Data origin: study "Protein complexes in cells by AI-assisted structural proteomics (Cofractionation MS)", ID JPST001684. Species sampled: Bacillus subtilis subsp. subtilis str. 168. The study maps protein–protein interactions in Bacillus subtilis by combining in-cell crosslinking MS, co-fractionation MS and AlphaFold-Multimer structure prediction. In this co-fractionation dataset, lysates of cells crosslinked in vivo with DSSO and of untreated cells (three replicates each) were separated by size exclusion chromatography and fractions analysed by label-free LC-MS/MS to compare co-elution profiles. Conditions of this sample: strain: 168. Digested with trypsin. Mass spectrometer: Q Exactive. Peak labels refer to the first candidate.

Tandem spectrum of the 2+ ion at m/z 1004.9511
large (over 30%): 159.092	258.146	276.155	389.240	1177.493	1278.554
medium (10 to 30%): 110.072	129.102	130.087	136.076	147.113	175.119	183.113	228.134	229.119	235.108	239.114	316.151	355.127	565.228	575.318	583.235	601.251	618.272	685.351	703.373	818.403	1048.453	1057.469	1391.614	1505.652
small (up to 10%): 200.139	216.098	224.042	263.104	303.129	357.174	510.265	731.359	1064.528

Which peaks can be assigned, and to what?
129.102  y1-18
130.087  y1-17
147.113  y1
159.092  imm(W)
200.139  int NL-28
216.098  int TN
228.134  int NL
229.119  b2
258.146  y2-18
276.155  y2
303.129  int STN
316.151  b3
389.240  y3
575.318  y4
601.251  b6-17
618.272  b6
703.373  y5
731.359  b7
818.403  y6
1048.453  y8
1177.493  y9
1278.554  y10
1391.614  y11
1505.652  y12

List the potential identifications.
LN[Deamidated]SSTNLTEDDDQWLEK
Certainty: probable
Also possible: none found

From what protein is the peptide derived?
Cysteine--tRNA ligase (cysS, Q06752), residues 330 to 346.

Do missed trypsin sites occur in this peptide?
Zero.

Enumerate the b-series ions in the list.
b2, b3, b6 and b7.